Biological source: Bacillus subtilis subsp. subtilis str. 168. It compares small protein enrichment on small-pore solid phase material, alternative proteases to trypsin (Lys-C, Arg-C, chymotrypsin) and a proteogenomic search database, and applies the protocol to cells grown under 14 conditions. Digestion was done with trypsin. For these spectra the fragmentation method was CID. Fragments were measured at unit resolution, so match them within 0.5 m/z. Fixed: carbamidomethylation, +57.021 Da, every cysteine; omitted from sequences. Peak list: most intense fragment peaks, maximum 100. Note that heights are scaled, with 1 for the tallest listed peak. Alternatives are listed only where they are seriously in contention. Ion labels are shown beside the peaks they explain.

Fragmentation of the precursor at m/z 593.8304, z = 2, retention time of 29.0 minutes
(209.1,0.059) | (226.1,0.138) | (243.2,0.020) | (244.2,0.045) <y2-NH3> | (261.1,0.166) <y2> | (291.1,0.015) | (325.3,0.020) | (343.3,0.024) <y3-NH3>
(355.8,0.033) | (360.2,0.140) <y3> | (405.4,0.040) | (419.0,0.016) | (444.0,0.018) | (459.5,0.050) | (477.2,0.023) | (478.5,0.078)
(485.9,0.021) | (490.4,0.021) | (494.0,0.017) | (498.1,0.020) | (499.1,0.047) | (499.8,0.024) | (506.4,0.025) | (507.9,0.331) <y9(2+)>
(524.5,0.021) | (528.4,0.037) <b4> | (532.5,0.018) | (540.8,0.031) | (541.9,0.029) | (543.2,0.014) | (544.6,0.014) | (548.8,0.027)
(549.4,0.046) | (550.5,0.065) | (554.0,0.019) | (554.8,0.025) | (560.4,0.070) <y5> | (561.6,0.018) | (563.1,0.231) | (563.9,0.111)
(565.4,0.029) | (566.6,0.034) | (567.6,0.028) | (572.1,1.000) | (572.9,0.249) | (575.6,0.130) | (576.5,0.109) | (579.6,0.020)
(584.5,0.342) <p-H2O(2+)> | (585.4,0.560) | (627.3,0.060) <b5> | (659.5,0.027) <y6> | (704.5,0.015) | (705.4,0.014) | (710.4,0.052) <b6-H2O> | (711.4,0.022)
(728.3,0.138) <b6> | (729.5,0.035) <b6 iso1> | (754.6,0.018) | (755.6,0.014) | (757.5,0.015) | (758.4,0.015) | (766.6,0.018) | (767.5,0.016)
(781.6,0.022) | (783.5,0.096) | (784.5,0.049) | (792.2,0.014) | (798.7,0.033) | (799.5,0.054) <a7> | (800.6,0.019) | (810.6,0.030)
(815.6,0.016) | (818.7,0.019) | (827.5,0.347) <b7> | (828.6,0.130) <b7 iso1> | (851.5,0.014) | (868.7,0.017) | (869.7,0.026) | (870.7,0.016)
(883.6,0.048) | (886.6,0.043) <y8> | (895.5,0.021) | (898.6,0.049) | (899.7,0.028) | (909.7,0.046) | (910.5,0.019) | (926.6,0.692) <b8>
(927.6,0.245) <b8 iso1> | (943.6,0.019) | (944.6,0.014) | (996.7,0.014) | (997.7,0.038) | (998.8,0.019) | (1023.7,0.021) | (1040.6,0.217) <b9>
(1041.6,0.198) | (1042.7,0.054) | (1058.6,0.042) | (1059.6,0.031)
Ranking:
- [Carbamyl]-EQARVTVVNK 90%
PTMs: carbamylation on the N-terminus | Molecular formula: C49H87N17O17 | Bond coverage: 8 of 9 | Source protein: NADH dehydrogenase-like protein YjlD (yjlD, P80861) | Location: 28-37 | Measured neutral mass: 1185.646 Da | Residues whose order the peaks leave open: A3-R4